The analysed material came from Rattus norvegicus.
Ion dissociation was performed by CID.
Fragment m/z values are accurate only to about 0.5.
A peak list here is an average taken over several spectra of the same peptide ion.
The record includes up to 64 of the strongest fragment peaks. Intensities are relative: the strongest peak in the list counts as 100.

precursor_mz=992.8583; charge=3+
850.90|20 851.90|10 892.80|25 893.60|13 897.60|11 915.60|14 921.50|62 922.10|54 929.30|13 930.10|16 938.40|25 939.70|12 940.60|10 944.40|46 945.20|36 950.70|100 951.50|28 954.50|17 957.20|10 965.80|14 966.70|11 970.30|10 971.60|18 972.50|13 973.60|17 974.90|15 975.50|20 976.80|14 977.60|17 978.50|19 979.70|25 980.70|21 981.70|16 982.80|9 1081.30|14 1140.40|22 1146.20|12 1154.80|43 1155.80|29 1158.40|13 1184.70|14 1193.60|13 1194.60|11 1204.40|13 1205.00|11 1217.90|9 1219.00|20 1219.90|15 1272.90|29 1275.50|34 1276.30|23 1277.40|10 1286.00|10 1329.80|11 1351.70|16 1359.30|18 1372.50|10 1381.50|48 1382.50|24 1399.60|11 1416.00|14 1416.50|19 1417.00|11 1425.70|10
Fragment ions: 892.80 [y15 2+], 921.50 [y23 3+], 944.40 [b24 3+], 954.50 [b17 2+], 1081.30 [y18 2+], 1140.40 [b20 2+], 1154.80 [y19 2+], 1184.70 [y9], 1193.60 [b10], 1194.60 [b10 isotope], 1204.40 [b21 2+], 1275.50 [y21 2+], 1286.00 [b22 2+], 1359.30 [b23 2+], 1381.50 [y23 2+], 1399.60 [y11], 1416.00 [b24 2+ or y24-H2O 2+]
Best match: KSPDLKFETFPTSVSKDELEKYFIK
ID confidence: almost certain, 99%
Modified residues: none
Formula: C139H214N30O42
Explained intensity: 32%
Bond coverage: 13 of 24